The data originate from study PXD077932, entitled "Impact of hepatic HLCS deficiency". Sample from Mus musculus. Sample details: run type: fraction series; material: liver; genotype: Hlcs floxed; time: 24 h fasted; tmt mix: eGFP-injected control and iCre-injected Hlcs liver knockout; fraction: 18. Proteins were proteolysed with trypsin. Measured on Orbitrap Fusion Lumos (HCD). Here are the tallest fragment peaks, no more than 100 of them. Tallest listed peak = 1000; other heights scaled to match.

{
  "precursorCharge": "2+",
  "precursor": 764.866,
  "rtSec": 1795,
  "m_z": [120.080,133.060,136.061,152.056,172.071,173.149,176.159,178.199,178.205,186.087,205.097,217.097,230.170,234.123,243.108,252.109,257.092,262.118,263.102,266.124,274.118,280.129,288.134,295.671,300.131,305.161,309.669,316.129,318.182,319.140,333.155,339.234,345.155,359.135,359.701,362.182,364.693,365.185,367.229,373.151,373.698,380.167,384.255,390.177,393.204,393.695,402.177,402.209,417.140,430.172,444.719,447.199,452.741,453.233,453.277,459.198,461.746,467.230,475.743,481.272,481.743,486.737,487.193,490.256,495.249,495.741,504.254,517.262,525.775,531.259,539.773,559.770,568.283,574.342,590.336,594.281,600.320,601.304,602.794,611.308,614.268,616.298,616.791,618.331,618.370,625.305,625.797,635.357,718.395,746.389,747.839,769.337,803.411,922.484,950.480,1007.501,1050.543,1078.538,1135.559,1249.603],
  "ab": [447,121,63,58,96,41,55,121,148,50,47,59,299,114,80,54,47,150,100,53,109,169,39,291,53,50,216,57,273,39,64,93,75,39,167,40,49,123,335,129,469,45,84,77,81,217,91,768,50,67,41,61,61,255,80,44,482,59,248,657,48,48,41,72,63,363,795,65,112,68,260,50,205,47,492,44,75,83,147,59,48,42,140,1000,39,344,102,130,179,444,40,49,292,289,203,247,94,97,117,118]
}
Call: [+229.1629]-HNHQGFGAGNFN (firm, 99%)
PTMs: a TMT 6/10/11-plex tag on the N-terminus; Formula: C64[13C]4H94N21[15N]O19; Theoretical neutral mass: 1527.7170 Da; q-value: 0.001; Protein match: 4-hydroxyphenylpyruvate dioxygenase (Hpd, P49429); Precursor neutral mass: 1527.717 Da; Specificity: one end was not made by the enzyme; Order taken from the database: none
Fragment ions: 120.080: Imm-F, 133.060: y1+, 172.071: GN internal, 186.087: QG internal, 205.097: GF internal, 230.170: tag ion, 243.108: AGN internal, 252.109: NH internal, 262.118: y2-H2O+, 263.102: y2-NH3+, 266.124: HQ internal, 280.129: y2+, 300.131: GAGN internal, 319.140: GNF internal, 333.155: QGF internal, 339.234: a1+, 367.229: b1+, 380.167: NHQ internal, 390.177: QGFG internal, 453.277: a2+, 467.230: b6-NH3++, 475.743: b6++, 481.272: b2+, 495.249: b7-H2O++, 495.741: b7-NH3++, 504.254: b7++, 531.259: b8-NH3++, 539.773: b8++, 559.770: b9-NH3++, 568.283: b9++, 590.336: a3+, 600.320: b3-H2O+, 601.304: b3-NH3+, 616.298: b10-H2O++, 616.791: b10-NH3++, 618.331: b3+, 625.305: b10++, 718.395: a4+, 746.389: b4+, 803.411: b5+, 922.484: a6+, 950.480: b6+, 1007.501: b7+, 1050.543: a8+, 1078.538: b8+, 1135.559: b9+, 1249.603: b10+